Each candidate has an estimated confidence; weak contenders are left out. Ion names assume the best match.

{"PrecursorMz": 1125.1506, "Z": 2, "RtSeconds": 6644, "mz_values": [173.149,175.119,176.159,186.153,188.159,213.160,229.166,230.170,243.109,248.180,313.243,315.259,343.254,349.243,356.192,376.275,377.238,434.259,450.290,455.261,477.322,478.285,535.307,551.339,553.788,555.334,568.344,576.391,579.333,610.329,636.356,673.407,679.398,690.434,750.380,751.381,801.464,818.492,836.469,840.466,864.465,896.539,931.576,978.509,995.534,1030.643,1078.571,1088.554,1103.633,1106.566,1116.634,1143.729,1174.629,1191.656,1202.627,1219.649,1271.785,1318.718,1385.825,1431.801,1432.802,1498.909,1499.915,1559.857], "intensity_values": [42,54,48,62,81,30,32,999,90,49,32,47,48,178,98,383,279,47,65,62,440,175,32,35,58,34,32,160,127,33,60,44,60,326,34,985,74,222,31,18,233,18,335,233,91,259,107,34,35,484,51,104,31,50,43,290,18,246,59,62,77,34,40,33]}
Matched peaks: intact tag 230.170, b5 751.381, b8 1106.566, y2 477.322, y1 376.275, y6 931.576, y4 690.434, b9 1219.649, b1 377.238, y7 1030.643, b10 1318.718, b7 978.509, b6 864.465, y5 818.492, a1 349.243, b2 478.285, y3 576.391, b3 579.333, a8 1078.571, y8 1143.729, int. INQ 356.192, int. NQ 243.109, b11 iso1 1432.802, y5-NH3 801.464, a2 450.290, b11 1431.801, int. NQIV 455.261, b4 636.356, y10 1385.825, p-NH3++ 1116.634, a9 1191.656, y4-NH3 673.407, b9-NH3 1202.627, y11 iso1 1499.915, a3 551.339, y11 1498.909, b8-H2O 1088.554, b12 1559.857, a6 836.469, int. IV 213.160, y9 1271.785
Match: [TMT6plex]-FTTGDINQIVLQNVTK[TMT6plex]
Confidence: 99%
Mods: a TMT 6/10/11-plex tag on the N-terminus and a TMT 6/10/11-plex tag on K16; Matched intensity: 88%; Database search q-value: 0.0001; Neutral mass: 2248.287 Da; Stretches of unproven order: none

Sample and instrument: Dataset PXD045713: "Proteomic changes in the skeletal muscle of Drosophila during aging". The sample was prepared from Drosophila melanogaster. Sample details: run type: fraction series; strain: w1118; material: thorax (skeletal muscle), male; mixed conditions: age 1 week and 8 weeks; fraction: 6. The proteins underwent trypsin digestion. The spectra come from Orbitrap Fusion, and fragmentation was by HCD.